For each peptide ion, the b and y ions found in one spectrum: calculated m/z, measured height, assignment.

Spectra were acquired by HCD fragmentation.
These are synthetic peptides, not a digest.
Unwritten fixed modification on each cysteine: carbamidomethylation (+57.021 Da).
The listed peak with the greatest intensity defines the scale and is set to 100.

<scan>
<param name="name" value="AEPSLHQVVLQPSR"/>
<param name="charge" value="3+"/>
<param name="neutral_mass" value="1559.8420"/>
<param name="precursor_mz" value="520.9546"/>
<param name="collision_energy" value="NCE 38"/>
<peaks>
<peak mass_to_charge="175.119" relInt="30" ann="y1"/>
<peak mass_to_charge="180.106" relInt="5" ann="y3^2+"/>
<peak mass_to_charge="201.087" relInt="45" ann="b2"/>
<peak mass_to_charge="262.151" relInt="7" ann="y2"/>
<peak mass_to_charge="359.204" relInt="100" ann="y3"/>
<peak mass_to_charge="487.262" relInt="33" ann="y4"/>
<peak mass_to_charge="532.304" relInt="30" ann="y9^2+"/>
<peak mass_to_charge="588.846" relInt="3" ann="y10^2+"/>
<peak mass_to_charge="600.346" relInt="78" ann="y5"/>
<peak mass_to_charge="632.362" relInt="7" ann="y11^2+"/>
<peak mass_to_charge="680.888" relInt="22" ann="y12^2+"/>
<peak mass_to_charge="699.415" relInt="70" ann="y6"/>
<peak mass_to_charge="798.483" relInt="70" ann="y7"/>
<peak mass_to_charge="862.442" relInt="2" ann="b8"/>
<peak mass_to_charge="926.542" relInt="78" ann="y8"/>
<peak mass_to_charge="961.510" relInt="2" ann="b9"/>
<peak mass_to_charge="1063.601" relInt="23" ann="y9"/>
<peak mass_to_charge="1176.685" relInt="2" ann="y10"/>
<peak mass_to_charge="1263.717" relInt="3" ann="y11"/>
</peaks>
</scan>

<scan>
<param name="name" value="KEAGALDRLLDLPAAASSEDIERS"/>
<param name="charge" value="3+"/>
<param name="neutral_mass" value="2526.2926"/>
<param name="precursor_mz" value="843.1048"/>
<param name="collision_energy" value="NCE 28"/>
<peaks>
<peak mass_to_charge="258.145" relInt="11" ann="b2"/>
<peak mass_to_charge="262.151" relInt="11" ann="y2"/>
<peak mass_to_charge="329.182" relInt="9" ann="b3"/>
<peak mass_to_charge="386.203" relInt="2" ann="b4"/>
<peak mass_to_charge="391.194" relInt="7" ann="y3"/>
<peak mass_to_charge="421.230" relInt="3" ann="b8^2+"/>
<peak mass_to_charge="457.241" relInt="5" ann="b5"/>
<peak mass_to_charge="477.772" relInt="3" ann="b9^2+"/>
<peak mass_to_charge="504.278" relInt="27" ann="y4"/>
<peak mass_to_charge="534.314" relInt="13" ann="b10^2+"/>
<peak mass_to_charge="570.325" relInt="3" ann="b6"/>
<peak mass_to_charge="591.828" relInt="100" ann="b11^2+"/>
<peak mass_to_charge="616.791" relInt="95" ann="y12^2+"/>
<peak mass_to_charge="619.305" relInt="15" ann="y5"/>
<peak mass_to_charge="648.370" relInt="92" ann="b12^2+"/>
<peak mass_to_charge="673.333" relInt="9" ann="y13^2+"/>
<peak mass_to_charge="685.352" relInt="5" ann="b7"/>
<peak mass_to_charge="696.896" relInt="29" ann="b13^2+"/>
<peak mass_to_charge="732.414" relInt="48" ann="b14^2+"/>
<peak mass_to_charge="748.347" relInt="16" ann="y6"/>
<peak mass_to_charge="767.933" relInt="55" ann="b15^2+"/>
<peak mass_to_charge="787.389" relInt="2" ann="y15^2+"/>
<peak mass_to_charge="803.452" relInt="52" ann="b16^2+"/>
<peak mass_to_charge="835.379" relInt="35" ann="y7"/>
<peak mass_to_charge="846.968" relInt="14" ann="b17^2+"/>
<peak mass_to_charge="890.484" relInt="3" ann="b18^2+"/>
<peak mass_to_charge="921.981" relInt="10" ann="y17^2+"/>
<peak mass_to_charge="922.411" relInt="62" ann="y8"/>
<peak mass_to_charge="979.495" relInt="5" ann="y18^2+"/>
<peak mass_to_charge="993.448" relInt="56" ann="y9"/>
<peak mass_to_charge="1012.518" relInt="8" ann="b20^2+"/>
<peak mass_to_charge="1036.037" relInt="9" ann="y19^2+"/>
<peak mass_to_charge="1064.485" relInt="38" ann="y10"/>
<peak mass_to_charge="1067.621" relInt="3" ann="b10"/>
<peak mass_to_charge="1071.556" relInt="7" ann="y20^2+"/>
<peak mass_to_charge="1100.066" relInt="18" ann="y21^2+"/>
<peak mass_to_charge="1133.582" relInt="2" ann="b22^2+"/>
<peak mass_to_charge="1135.585" relInt="80" ann="y22^2+"/>
<peak mass_to_charge="1182.648" relInt="21" ann="b11"/>
<peak mass_to_charge="1200.106" relInt="36" ann="y23^2+"/>
<peak mass_to_charge="1232.575" relInt="42" ann="y12"/>
<peak mass_to_charge="1295.732" relInt="27" ann="b12"/>
<peak mass_to_charge="1345.659" relInt="12" ann="y13"/>
</peaks>
</scan>

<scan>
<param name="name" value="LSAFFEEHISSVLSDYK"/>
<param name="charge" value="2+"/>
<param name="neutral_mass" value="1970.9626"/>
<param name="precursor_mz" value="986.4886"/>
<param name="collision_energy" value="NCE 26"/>
<peaks>
<peak mass_to_charge="310.176" relInt="100" ann="y2"/>
<peak mass_to_charge="512.235" relInt="35" ann="y4"/>
<peak mass_to_charge="625.319" relInt="41" ann="y5"/>
<peak mass_to_charge="777.378" relInt="36" ann="y13^2+"/>
<peak mass_to_charge="850.912" relInt="33" ann="y14^2+"/>
<peak mass_to_charge="886.430" relInt="48" ann="y15^2+"/>
<peak mass_to_charge="898.452" relInt="70" ann="y8"/>
<peak mass_to_charge="929.947" relInt="34" ann="y16^2+"/>
<peak mass_to_charge="961.441" relInt="37" ann="b8"/>
<peak mass_to_charge="1011.536" relInt="44" ann="y9"/>
<peak mass_to_charge="1148.595" relInt="44" ann="y10"/>
<peak mass_to_charge="1406.680" relInt="33" ann="y12"/>
<peak mass_to_charge="1460.742" relInt="38" ann="b13"/>
<peak mass_to_charge="1662.801" relInt="51" ann="b15"/>
</peaks>
</scan>

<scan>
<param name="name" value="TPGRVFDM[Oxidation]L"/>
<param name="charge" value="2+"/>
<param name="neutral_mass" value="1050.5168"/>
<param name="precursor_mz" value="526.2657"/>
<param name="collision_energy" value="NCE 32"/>
<peaks>
<peak mass_to_charge="132.102" relInt="18" ann="y1"/>
<peak mass_to_charge="199.108" relInt="12" ann="b2"/>
<peak mass_to_charge="279.137" relInt="26" ann="y2"/>
<peak mass_to_charge="329.687" relInt="1" ann="b6^2+"/>
<peak mass_to_charge="387.201" relInt="54" ann="b7^2+"/>
<peak mass_to_charge="394.164" relInt="9" ann="y3"/>
<peak mass_to_charge="412.230" relInt="19" ann="b4"/>
<peak mass_to_charge="460.718" relInt="20" ann="b8^2+"/>
<peak mass_to_charge="475.742" relInt="85" ann="y8^2+"/>
<peak mass_to_charge="511.299" relInt="11" ann="b5"/>
<peak mass_to_charge="541.233" relInt="3" ann="y4"/>
<peak mass_to_charge="658.367" relInt="24" ann="b6"/>
<peak mass_to_charge="773.394" relInt="100" ann="b7"/>
<peak mass_to_charge="796.402" relInt="2" ann="y6"/>
<peak mass_to_charge="853.424" relInt="52" ann="y7"/>
<peak mass_to_charge="920.429" relInt="32" ann="b8"/>
<peak mass_to_charge="950.476" relInt="28" ann="y8"/>
</peaks>
</scan>

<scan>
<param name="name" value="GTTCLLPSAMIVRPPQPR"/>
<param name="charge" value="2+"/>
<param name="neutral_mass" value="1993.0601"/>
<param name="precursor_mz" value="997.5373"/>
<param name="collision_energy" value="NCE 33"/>
<peaks>
<peak mass_to_charge="175.119" relInt="40" ann="y1"/>
<peak mass_to_charge="272.172" relInt="20" ann="y2"/>
<peak mass_to_charge="533.239" relInt="38" ann="b5"/>
<peak mass_to_charge="594.336" relInt="100" ann="y5"/>
<peak mass_to_charge="646.323" relInt="14" ann="b6"/>
<peak mass_to_charge="674.880" relInt="76" ann="y12^2+"/>
<peak mass_to_charge="731.422" relInt="18" ann="y13^2+"/>
<peak mass_to_charge="787.964" relInt="11" ann="y14^2+"/>
<peak mass_to_charge="1348.752" relInt="73" ann="y12"/>
<peak mass_to_charge="1400.739" relInt="37" ann="b13"/>
</peaks>
</scan>

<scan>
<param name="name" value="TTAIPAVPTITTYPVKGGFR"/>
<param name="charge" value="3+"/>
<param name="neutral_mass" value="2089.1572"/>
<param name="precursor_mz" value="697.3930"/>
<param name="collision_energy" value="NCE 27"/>
<peaks>
<peak mass_to_charge="203.103" relInt="9" ann="b2"/>
<peak mass_to_charge="274.140" relInt="55" ann="b3"/>
<peak mass_to_charge="322.187" relInt="1" ann="y2"/>
<peak mass_to_charge="379.209" relInt="1" ann="y3"/>
<peak mass_to_charge="380.727" relInt="1" ann="y7^2+"/>
<peak mass_to_charge="387.224" relInt="21" ann="b4"/>
<peak mass_to_charge="436.230" relInt="2" ann="y4"/>
<peak mass_to_charge="462.259" relInt="1" ann="y8^2+"/>
<peak mass_to_charge="484.277" relInt="1" ann="b5"/>
<peak mass_to_charge="555.314" relInt="1" ann="b6"/>
<peak mass_to_charge="563.306" relInt="1" ann="y10^2+"/>
<peak mass_to_charge="564.325" relInt="1" ann="y5"/>
<peak mass_to_charge="619.848" relInt="1" ann="y11^2+"/>
<peak mass_to_charge="654.382" relInt="1" ann="b7"/>
<peak mass_to_charge="670.372" relInt="1" ann="y12^2+"/>
<peak mass_to_charge="718.898" relInt="63" ann="y13^2+"/>
<peak mass_to_charge="760.446" relInt="7" ann="y7"/>
<peak mass_to_charge="768.433" relInt="9" ann="y14^2+"/>
<peak mass_to_charge="803.951" relInt="3" ann="y15^2+"/>
<peak mass_to_charge="852.478" relInt="100" ann="y16^2+"/>
<peak mass_to_charge="852.483" relInt="100" ann="b9"/>
<peak mass_to_charge="909.020" relInt="3" ann="y17^2+"/>
<peak mass_to_charge="923.510" relInt="3" ann="y8"/>
<peak mass_to_charge="944.538" relInt="3" ann="y18^2+"/>
<peak mass_to_charge="1024.557" relInt="3" ann="y9"/>
<peak mass_to_charge="1125.605" relInt="6" ann="y10"/>
<peak mass_to_charge="1238.689" relInt="1" ann="y11"/>
<peak mass_to_charge="1339.737" relInt="1" ann="y12"/>
<peak mass_to_charge="1436.790" relInt="10" ann="y13"/>
</peaks>
</scan>

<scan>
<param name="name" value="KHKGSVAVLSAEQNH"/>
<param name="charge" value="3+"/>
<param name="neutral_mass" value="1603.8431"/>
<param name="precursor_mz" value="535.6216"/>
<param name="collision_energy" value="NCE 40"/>
<peaks>
<peak mass_to_charge="156.077" relInt="100" ann="y1"/>
<peak mass_to_charge="266.161" relInt="3" ann="b2"/>
<peak mass_to_charge="270.120" relInt="7" ann="y2"/>
<peak mass_to_charge="319.193" relInt="1" ann="b6^2+"/>
<peak mass_to_charge="354.711" relInt="5" ann="b7^2+"/>
<peak mass_to_charge="398.178" relInt="4" ann="y3"/>
<peak mass_to_charge="404.245" relInt="3" ann="b8^2+"/>
<peak mass_to_charge="527.221" relInt="3" ann="y4"/>
<peak mass_to_charge="598.258" relInt="5" ann="y5"/>
<peak mass_to_charge="637.378" relInt="1" ann="b6"/>
<peak mass_to_charge="685.290" relInt="8" ann="y6"/>
<peak mass_to_charge="708.415" relInt="6" ann="b7"/>
<peak mass_to_charge="798.374" relInt="3" ann="y7"/>
<peak mass_to_charge="807.484" relInt="3" ann="b8"/>
</peaks>
</scan>

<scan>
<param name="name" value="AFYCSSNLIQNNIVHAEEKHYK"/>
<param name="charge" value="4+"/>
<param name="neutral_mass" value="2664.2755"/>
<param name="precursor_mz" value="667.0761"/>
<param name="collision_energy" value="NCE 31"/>
<peaks>
<peak mass_to_charge="147.113" relInt="15" ann="y1"/>
<peak mass_to_charge="219.113" relInt="27" ann="b2"/>
<peak mass_to_charge="310.176" relInt="13" ann="y2"/>
<peak mass_to_charge="382.176" relInt="6" ann="b3"/>
<peak mass_to_charge="447.235" relInt="16" ann="y3"/>
<peak mass_to_charge="521.259" relInt="12" ann="y8^2+"/>
<peak mass_to_charge="537.274" relInt="8" ann="y13^3+"/>
<peak mass_to_charge="570.793" relInt="10" ann="y9^2+"/>
<peak mass_to_charge="574.969" relInt="5" ann="y14^3+"/>
<peak mass_to_charge="575.330" relInt="12" ann="y4"/>
<peak mass_to_charge="627.336" relInt="10" ann="y10^2+"/>
<peak mass_to_charge="684.357" relInt="12" ann="y11^2+"/>
<peak mass_to_charge="704.373" relInt="7" ann="y5"/>
<peak mass_to_charge="741.378" relInt="51" ann="y12^2+"/>
<peak mass_to_charge="805.408" relInt="100" ann="y13^2+"/>
<peak mass_to_charge="816.397" relInt="9" ann="y20^3+"/>
<peak mass_to_charge="830.314" relInt="17" ann="b7"/>
<peak mass_to_charge="833.415" relInt="9" ann="y6"/>
<peak mass_to_charge="861.950" relInt="43" ann="y14^2+"/>
<peak mass_to_charge="904.452" relInt="14" ann="y7"/>
<peak mass_to_charge="918.492" relInt="7" ann="y15^2+"/>
<peak mass_to_charge="943.398" relInt="38" ann="b8"/>
<peak mass_to_charge="1041.511" relInt="16" ann="y8"/>
<peak mass_to_charge="1062.545" relInt="12" ann="y18^2+"/>
<peak mass_to_charge="1140.580" relInt="10" ann="y9"/>
</peaks>
</scan>

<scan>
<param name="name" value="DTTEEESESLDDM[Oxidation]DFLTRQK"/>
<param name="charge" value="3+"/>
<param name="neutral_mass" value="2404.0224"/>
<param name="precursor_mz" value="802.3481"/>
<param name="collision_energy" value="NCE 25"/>
<peaks>
<peak mass_to_charge="147.113" relInt="10" ann="y1"/>
<peak mass_to_charge="217.082" relInt="13" ann="b2"/>
<peak mass_to_charge="642.798" relInt="4" ann="y10^2+"/>
<peak mass_to_charge="699.340" relInt="4" ann="y11^2+"/>
<peak mass_to_charge="742.856" relInt="16" ann="y12^2+"/>
<peak mass_to_charge="807.377" relInt="13" ann="y13^2+"/>
<peak mass_to_charge="850.893" relInt="54" ann="y14^2+"/>
<peak mass_to_charge="915.415" relInt="65" ann="y15^2+"/>
<peak mass_to_charge="979.936" relInt="100" ann="y16^2+"/>
<peak mass_to_charge="1044.457" relInt="66" ann="y17^2+"/>
<peak mass_to_charge="1094.981" relInt="67" ann="y18^2+"/>
</peaks>
</scan>

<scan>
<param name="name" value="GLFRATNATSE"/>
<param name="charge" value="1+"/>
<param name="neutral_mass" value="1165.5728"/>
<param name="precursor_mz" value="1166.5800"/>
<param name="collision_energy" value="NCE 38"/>
<peaks>
<peak mass_to_charge="148.060" relInt="7" ann="y1"/>
<peak mass_to_charge="171.113" relInt="29" ann="b2"/>
<peak mass_to_charge="235.092" relInt="20" ann="y2"/>
<peak mass_to_charge="318.181" relInt="32" ann="b3"/>
<peak mass_to_charge="336.140" relInt="10" ann="y3"/>
<peak mass_to_charge="474.282" relInt="100" ann="b4"/>
<peak mass_to_charge="545.319" relInt="9" ann="b5"/>
<peak mass_to_charge="646.367" relInt="6" ann="b6"/>
<peak mass_to_charge="760.410" relInt="27" ann="b7"/>
<peak mass_to_charge="831.447" relInt="6" ann="b8"/>
<peak mass_to_charge="849.406" relInt="10" ann="y8"/>
<peak mass_to_charge="932.495" relInt="5" ann="b9"/>
<peak mass_to_charge="996.474" relInt="8" ann="y9"/>
<peak mass_to_charge="1019.527" relInt="22" ann="b10"/>
</peaks>
</scan>